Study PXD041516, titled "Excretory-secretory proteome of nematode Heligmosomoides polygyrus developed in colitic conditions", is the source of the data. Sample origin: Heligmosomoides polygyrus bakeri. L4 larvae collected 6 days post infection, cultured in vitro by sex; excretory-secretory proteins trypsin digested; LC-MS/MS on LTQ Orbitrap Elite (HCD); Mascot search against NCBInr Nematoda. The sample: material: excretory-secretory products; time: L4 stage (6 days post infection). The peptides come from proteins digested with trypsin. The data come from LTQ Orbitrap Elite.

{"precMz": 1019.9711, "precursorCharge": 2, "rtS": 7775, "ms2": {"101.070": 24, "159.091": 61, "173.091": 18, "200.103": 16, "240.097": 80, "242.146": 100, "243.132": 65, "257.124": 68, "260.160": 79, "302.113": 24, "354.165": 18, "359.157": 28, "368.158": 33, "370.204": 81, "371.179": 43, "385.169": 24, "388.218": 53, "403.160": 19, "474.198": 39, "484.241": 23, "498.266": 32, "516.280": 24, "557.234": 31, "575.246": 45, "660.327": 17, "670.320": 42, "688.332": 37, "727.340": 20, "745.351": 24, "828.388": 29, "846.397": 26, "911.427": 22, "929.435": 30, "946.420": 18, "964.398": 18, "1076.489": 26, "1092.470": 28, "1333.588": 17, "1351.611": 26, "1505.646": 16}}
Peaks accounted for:
260.160: y_2
388.218: y_3
516.280: y_4
1351.611: y_12
173.091: b_2
474.198: b_4
575.246: b_5
688.332: b_6
745.351: b_7
846.397: b_8
243.132: y_2-NH3
498.266: y_4-H2O
557.234: b_5-H2O
670.320: b_6-H2O
727.340: b_7-H2O
828.388: b_8-H2O
929.435: b_9-H2O
1505.646: b_14-H2O
200.103: internal AQ
257.124: internal QQ
302.113: internal WD
403.160: internal WDT
101.070: imm Q
159.091: imm W
Top candidate: TAWDTLGTTFNDEAQQQL, probability 0.99
PTMs: none; Molecular formula: C88H131N23O33; Error: -0.2 ppm; Peptide ends: one end was not made by the enzyme; Residues whose order the peaks leave open: T1-A2, W3-D4, T9-A14, Q17-L18